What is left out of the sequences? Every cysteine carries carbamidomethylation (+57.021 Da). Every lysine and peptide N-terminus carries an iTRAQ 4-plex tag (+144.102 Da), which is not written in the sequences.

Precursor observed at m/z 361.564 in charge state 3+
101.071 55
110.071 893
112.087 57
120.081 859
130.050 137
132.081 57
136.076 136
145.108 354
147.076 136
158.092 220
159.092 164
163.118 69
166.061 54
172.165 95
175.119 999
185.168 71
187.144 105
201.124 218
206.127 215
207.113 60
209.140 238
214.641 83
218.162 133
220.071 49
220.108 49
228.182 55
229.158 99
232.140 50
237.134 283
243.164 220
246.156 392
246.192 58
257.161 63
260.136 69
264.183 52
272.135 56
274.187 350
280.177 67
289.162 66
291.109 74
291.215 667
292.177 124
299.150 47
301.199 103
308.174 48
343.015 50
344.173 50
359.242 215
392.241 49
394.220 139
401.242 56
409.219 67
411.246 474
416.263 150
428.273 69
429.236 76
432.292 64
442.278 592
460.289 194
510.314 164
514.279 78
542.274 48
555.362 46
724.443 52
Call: TLTLVHVR, near certain
Formula: C46[13C]3H87N14[15N]O12; Calculated mass: 1081.6730 Da; Bonds covered: 7 of 7; Protein's organism: Mus musculus; Neutral mass: 1081.670 Da
Fragment matches: {"y1": 175.119, "immonium H": 110.071, "b3-H2O": 442.278, "y3": 411.246, "b1": 246.156, "tag ion": 145.108, "y2": 274.187, "int. VH": 237.134, "int. VH-CO": 209.140, "y1-NH3": 158.092, "y3(2+)": 206.127, "b2": 359.242, "b3": 460.289, "y4": 510.314, "y3-NH3": 394.220, "a1": 218.162, "a3": 432.292, "y2-NH3": 257.161, "immonium R-NH3": 112.087, "y6": 724.443, "b4-H2O": 555.362}

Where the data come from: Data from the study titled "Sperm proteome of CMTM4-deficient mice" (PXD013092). The biological material was derived from Mus musculus. Recorded for this sample: material: sperm; itraq mix: Cmtm4 knockout and wild type. Digest: trypsin. Source instrument: Q Exactive.